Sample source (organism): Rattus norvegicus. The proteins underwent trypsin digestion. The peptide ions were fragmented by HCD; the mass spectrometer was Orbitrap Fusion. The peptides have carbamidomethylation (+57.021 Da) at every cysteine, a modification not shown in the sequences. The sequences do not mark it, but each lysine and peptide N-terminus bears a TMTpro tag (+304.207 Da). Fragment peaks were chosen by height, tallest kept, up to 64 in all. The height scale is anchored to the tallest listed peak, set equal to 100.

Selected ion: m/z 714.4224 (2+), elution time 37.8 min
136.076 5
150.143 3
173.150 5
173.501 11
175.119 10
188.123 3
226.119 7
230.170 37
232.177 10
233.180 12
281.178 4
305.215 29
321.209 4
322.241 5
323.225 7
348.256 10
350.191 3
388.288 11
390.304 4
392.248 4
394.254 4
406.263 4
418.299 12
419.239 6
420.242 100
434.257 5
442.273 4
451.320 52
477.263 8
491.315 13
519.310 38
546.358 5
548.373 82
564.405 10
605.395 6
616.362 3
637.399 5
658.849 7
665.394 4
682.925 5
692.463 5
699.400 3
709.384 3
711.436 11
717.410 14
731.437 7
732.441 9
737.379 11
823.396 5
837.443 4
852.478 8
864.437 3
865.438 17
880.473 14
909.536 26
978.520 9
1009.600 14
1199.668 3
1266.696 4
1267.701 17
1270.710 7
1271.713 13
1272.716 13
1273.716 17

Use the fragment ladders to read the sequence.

At charge 2+, a precursor m/z of 714.4224 gives a neutral mass of 1426.830 Da.

Stepping through the y ions from the C-terminus, beginning from water plus a proton (19.018):
y1 451.320: +432.302 = K(+304.21)
y2 548.373: +97.053 = P
y3 711.436: +163.063 = Y
y5 909.536: +198.100 = a gap, perhaps P + T
Going from the last y ion to the whole peptide (MH+): 518.30 = a gap, perhaps D + V, after taking off the terminal +304.21

Start at 1.007 (a proton) and follow the b series from the N-terminus:
b1 420.242: +419.235 = D with the terminal +304.21
b2 519.310: +99.068 = V
b3 616.362: +97.052 = P
b4 717.410: +101.048 = T
b5 880.473: +163.063 = Y
The gap from the last b ion to the whole peptide (MH+, less water) is 529.35, which corresponds to a gap, perhaps K(+304.21) + P

DVPTYPK is the matched peptide, and its calculated mass is 1426.832 Da.

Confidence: 0.95
Peak labels:
m/z 136.076: immonium Y
m/z 305.215: intact tag
m/z 392.248: a1
m/z 420.242: b1
m/z 451.320: y1
m/z 491.315: a2
m/z 519.310: b2
m/z 548.373: y2
m/z 616.362: b3
m/z 699.400: b4-H2O
m/z 711.436: y3
m/z 717.410: b4
m/z 852.478: a5
m/z 880.473: b5
m/z 909.536: y5